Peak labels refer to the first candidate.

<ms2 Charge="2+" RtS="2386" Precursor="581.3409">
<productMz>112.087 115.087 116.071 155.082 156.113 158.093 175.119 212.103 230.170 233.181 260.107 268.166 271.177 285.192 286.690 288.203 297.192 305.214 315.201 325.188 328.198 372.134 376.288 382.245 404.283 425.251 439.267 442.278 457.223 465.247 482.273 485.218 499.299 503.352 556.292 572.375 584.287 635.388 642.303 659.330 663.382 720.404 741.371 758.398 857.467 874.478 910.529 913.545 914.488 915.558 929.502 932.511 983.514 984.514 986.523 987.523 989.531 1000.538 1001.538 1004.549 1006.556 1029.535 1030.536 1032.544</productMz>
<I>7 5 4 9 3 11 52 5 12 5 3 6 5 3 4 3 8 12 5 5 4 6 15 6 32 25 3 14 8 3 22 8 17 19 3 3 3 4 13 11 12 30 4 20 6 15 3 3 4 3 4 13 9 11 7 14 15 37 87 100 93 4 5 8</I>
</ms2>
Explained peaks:
  112.087 imm R-NH3
  158.093 y1-NH3
  175.119 y1
  212.103 internal GPG
  268.166 internal PGL
  271.177 y2-NH3
  288.203 y2
  305.214 whole tag
  325.188 internal GPGL
  328.198 y3-NH3
  372.134 internal C[+57.0215]GPG
  376.288 a1
  404.283 b1
  425.251 y4-NH3
  442.278 y4
  482.273 y5-NH3
  499.299 y5
  503.352 b2
  635.388 a3
  642.303 y6-NH3
  659.330 y6
  663.382 b3
  720.404 b4
  741.371 y7-NH3
  758.398 y7
  874.478 b6
Proposed peptide: [+304.2071]-VVC[+57.0215]GPGLR (near certain, 99%)
Chemical formula: C44[13C]7H89N13[15N]2O13S
Monoisotopic mass: 1160.6661 Da
Error: +1.0 ppm
Matched intensity: 41%
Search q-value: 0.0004
Organism: Homo sapiens
Observed mass: 1160.667 Da
Order taken from the database: P5-G6

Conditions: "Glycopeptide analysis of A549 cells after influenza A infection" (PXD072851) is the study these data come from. The protease here was trypsin. For these spectra the fragmentation method was HCD.